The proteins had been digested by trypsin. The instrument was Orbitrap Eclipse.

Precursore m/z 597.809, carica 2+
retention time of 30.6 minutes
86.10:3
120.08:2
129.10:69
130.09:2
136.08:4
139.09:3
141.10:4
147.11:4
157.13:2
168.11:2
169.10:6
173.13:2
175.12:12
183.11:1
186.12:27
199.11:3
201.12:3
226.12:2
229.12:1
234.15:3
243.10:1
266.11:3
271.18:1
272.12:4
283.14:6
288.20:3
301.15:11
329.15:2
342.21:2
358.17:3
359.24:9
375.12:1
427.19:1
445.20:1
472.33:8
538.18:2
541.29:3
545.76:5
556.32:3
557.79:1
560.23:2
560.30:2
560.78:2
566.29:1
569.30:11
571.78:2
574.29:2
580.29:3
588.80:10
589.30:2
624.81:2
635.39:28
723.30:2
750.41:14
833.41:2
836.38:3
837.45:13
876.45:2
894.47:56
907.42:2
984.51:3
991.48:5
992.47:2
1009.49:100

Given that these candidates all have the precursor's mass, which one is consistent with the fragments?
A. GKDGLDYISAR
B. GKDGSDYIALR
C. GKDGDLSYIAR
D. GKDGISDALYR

B, i.e. GKDGSDYIALR. Count the b and y ions that match: 8 for A, 18 for B, 10 for C and 8 for D.

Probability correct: 99%
Assigned peaks: y9 (1009.49); y8 (894.47); y5 (635.39); b2 (186.12); y6 (750.41); y7 (837.45); y1 (175.12); b3 (301.15); y10++ (569.30); p-H2O++ (588.80); y3 (359.24); y4 (472.33); b3-H2O (283.14); b2-NH3 (169.10); y9-H2O (991.48); immonium Y (136.08); immonium L/I (86.10); y2 (288.20); b4 (358.17); b8 (836.38); b6 (560.23); y8-H2O (876.45); p-NH3++ (589.30); y10-NH3++ (560.78); y3-NH3 (342.21); y9-NH3 (992.47); b9 (907.42); b2-H2O (168.11); b7 (723.30); b5-H2O (427.19); y2-NH3 (271.18); b5 (445.20); int(DGSD) (375.12)